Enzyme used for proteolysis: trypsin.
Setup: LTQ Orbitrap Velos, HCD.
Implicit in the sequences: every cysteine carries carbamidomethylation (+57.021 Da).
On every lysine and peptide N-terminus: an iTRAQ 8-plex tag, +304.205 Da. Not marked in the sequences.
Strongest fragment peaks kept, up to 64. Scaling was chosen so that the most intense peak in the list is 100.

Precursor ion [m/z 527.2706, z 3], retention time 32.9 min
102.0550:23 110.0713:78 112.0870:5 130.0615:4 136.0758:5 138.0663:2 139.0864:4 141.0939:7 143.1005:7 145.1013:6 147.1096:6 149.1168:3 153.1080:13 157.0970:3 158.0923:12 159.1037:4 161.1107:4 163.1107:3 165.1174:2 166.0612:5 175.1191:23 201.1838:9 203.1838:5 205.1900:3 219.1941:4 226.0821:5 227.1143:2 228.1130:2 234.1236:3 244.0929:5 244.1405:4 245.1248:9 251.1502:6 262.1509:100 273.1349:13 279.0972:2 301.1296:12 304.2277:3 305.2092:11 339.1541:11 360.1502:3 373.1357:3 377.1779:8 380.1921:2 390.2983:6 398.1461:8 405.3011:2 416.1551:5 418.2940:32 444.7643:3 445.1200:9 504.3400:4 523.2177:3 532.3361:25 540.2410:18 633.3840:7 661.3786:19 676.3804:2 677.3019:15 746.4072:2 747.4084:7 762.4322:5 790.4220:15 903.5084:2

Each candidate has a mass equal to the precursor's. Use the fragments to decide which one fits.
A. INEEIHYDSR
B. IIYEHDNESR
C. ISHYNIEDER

Candidate A, INEEIHYDSR. Compare the matched b and y ions: 11 for A, 3 for B and 2 for C.

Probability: 99%
Fragment ions: y2 (262.15), imm(H) (110.07), b1 (418.29), b2 (532.34), imm(E) (102.06), y1 (175.12), b3 (661.38), y4 (540.24), y5 (677.30), b4 (790.42), internal HY-CO (273.13), internal HY (301.13), y1-NH3 (158.09), tag ion (305.21), y5(2+) (339.15), y2-NH3 (245.12), y3 (377.18), a3 (633.38), a1 (390.30), internal IH (251.15), imm(R-NH3) (112.09), internal HYD (416.16), a4 (762.43), imm(Y) (136.08), internal NE (244.09), internal NE-H2O (226.08), a2 (504.34), y2-H2O (244.14), internal NEE (373.14), y4-NH3 (523.22), y3-NH3 (360.15), internal YD (279.10), b5 (903.51), internal EIH (380.19)